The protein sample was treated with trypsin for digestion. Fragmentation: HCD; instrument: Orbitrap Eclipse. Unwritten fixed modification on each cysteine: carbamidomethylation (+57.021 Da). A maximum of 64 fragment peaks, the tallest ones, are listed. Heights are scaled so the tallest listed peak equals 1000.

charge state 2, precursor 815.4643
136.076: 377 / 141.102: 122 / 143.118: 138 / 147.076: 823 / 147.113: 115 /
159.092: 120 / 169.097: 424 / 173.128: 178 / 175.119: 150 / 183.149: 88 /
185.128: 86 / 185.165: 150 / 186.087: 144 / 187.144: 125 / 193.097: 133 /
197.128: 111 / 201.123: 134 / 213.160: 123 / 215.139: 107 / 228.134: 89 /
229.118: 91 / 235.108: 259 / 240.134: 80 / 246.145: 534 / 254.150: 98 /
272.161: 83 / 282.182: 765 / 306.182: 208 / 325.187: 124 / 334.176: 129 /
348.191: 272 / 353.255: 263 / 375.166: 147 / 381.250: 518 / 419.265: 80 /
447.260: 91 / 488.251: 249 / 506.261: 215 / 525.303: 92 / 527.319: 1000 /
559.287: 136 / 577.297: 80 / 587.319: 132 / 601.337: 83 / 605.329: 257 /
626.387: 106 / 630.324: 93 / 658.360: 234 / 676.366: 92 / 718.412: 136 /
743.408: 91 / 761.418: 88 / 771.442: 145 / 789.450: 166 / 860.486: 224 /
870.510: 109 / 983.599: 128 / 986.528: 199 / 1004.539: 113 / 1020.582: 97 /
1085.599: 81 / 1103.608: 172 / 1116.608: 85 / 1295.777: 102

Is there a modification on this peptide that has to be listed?
None.

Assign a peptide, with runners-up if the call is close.
YALVSAIAASGVPALVQ - almost certain, 99%

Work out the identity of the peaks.
y5: 527.319
y1: 147.076
int(PAL): 282.182
y2: 246.145
int(VPAL): 381.250
int(PA): 169.097
imm. Y: 136.076
b3: 348.191
b2: 235.108
b6: 605.329
b9: 860.486
b11-H2O: 986.528
b12: 1103.608
b8: 789.450
int(LV-CO): 185.165
b8-H2O: 771.442
b7: 718.412
b6-H2O: 587.319
int(GVPA): 325.187
int(LV): 213.160
int(PA-CO): 141.102
b11: 1004.539
int(VP): 197.128
y6: 626.387
int(GVP): 254.150
b4: 447.260
y2-NH3: 229.118
y2-H2O: 228.134
int(AL): 185.128
int(SAI): 272.161
b12-H2O: 1085.599
a4: 419.265

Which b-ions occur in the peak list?
b2, b3, b4, b6, b7, b8, b9, b11 and b12.

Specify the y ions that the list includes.
y1, y2, y5 and y6.

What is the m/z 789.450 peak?
It is b8 at m/z 789.450: the first 8 residues (YALVSAIA), charge 1+.

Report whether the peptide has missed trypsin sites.
Zero.